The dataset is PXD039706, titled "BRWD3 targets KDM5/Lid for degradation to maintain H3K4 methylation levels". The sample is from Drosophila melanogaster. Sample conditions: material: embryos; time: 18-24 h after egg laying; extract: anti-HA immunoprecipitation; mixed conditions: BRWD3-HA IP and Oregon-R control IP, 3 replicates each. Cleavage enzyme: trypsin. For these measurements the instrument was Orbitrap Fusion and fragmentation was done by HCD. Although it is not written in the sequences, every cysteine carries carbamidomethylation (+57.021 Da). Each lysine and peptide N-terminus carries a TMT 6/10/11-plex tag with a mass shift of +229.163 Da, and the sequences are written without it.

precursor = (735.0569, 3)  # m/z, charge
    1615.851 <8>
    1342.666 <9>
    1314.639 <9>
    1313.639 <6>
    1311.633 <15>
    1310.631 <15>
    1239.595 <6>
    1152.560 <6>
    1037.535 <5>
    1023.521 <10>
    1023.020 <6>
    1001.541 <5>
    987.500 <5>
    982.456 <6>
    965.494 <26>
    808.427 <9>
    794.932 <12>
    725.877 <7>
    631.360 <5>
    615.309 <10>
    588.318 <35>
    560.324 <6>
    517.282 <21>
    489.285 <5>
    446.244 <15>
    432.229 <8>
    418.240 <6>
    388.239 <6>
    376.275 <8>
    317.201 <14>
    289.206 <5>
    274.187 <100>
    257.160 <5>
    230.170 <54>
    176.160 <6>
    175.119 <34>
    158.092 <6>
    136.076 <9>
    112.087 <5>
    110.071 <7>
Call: SEAAPSTSAEAKPEDVR (90%)
PTMs: only the fixed ones | Elemental formula: C87[13C]8H157N23[15N]2O34 | Error: -2.0 ppm | Explained intensity: 69% | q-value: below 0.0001 | Precursor neutral mass: 2202.149 Da | Residues whose order the peaks leave open: P5-K12, P13-D15
Fragment matches: y2 274.19, tag ion 230.17, b4 588.32, y1 175.12, b15(2+) 965.49, b3 517.28, b2 446.24, b1 317.20, b12(2+) 794.93, y5 615.31, y13(2+) 808.43, y13 1615.85, a4 560.32, y1-NH3 158.09, a3 489.29, a1 289.21, immonium R-NH3 112.09, y2-NH3 257.16